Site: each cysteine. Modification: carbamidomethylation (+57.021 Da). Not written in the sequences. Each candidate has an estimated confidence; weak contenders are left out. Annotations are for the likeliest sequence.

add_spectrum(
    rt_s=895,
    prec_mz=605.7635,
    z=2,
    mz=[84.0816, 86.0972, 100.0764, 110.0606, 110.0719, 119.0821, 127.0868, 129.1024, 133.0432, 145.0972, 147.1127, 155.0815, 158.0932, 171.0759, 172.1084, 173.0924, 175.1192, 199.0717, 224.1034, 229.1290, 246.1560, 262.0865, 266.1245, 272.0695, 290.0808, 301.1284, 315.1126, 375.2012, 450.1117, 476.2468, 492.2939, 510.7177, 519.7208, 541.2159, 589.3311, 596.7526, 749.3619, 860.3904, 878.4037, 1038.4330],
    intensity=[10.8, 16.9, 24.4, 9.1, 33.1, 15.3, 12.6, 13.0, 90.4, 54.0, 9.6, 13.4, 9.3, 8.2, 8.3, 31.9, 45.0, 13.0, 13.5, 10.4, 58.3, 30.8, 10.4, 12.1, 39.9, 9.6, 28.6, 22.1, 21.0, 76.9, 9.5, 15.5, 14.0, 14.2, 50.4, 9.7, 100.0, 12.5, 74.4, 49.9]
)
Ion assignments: 175.1192 = y1 +R | 246.1560 = y2 +A | 375.2012 = y3 +E | 476.2468 = y4 +T | 589.3311 = y5 +I | 749.3619 = y6 +C | 878.4037 = y7 +E | 1038.4330 = y8 +C | 519.7208 = y8(2+) | 173.0924 = b2 +AT | 158.0932 = y1-NH3 | 229.1290 = y2-NH3 | 860.3904 = y7-H2O | 510.7177 = y8-H2O(2+) | 155.0815 = b2-H2O | 315.1126 = b3-H2O | 145.0972 = a2 | 596.7526 = p-H2O(2+) | 262.0865 = TC internal | 272.0695 = CE-H2O internal | 290.0808 = CE internal | 450.1117 = CEC internal | 86.0972 = imm. L/I | 133.0432 = imm. C(cam)
Best match: ATCECITEAR 0.99
PTMs: only the fixed ones; Chemical formula: C46H79N15O19S2; Error: +0.5 ppm; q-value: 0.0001; Measured neutral mass: 1209.512 Da; Stretches of unproven order: A1-T2

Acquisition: Protease used: trypsin. The peptide ions were fragmented by HCD.